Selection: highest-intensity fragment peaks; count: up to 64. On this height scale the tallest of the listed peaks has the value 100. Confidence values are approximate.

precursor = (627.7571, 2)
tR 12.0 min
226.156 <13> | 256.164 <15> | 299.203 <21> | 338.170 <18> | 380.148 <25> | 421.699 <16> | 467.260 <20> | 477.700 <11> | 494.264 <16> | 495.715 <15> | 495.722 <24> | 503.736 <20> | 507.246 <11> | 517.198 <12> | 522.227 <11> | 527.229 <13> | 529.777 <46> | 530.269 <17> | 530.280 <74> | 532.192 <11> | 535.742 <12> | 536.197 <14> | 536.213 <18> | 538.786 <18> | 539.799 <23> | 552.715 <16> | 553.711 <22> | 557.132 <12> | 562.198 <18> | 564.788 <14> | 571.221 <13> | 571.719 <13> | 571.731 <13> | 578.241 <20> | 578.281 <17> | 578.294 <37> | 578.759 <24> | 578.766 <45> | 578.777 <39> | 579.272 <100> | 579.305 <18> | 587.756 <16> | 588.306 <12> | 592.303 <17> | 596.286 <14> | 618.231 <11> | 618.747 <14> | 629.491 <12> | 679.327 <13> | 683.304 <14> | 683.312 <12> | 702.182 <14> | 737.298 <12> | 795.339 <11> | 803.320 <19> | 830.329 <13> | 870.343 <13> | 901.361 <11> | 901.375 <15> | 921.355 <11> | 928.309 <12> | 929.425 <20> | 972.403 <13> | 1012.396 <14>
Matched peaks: [(928.309, "y8"), (571.221, "y11++"), (256.164, "b3"), (592.303, "y6-H3PO4"), (380.148, "y7-H3PO4++"), (830.329, "y8-H3PO4"), (901.361, "y9-H3PO4"), (972.403, "y10-H3PO4"), (522.227, "y11-H3PO4++"), (562.198, "y11-H2O++"), (467.260, "b6-H3PO4"), (578.766, "precursor-H3PO4++"), (618.747, "precursor-H2O++"), (571.719, "y11++ iso1")]
Hits:
- LAAAAS(ph)PHS(ph)GGR: firm, 99%
Mods: phosphorylation on S6 and phosphorylation on S9
Elemental formula: C45H77N17O21P2
Calculated mass: 1253.4955 Da
Mass error: +3.3 ppm
Protein: Pericentrin (PCNT, O95613)
Location: 3269-3280
Neutral mass: 1253.500 Da
Stretches of unproven order: A5-R12

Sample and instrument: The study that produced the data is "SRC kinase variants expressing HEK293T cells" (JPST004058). Sample: Homo sapiens. Sample conditions: strain: HEK293T; material: cell lysate; extract: TiO2 phosphopeptide enrichment. Proteins were digested with trypsin.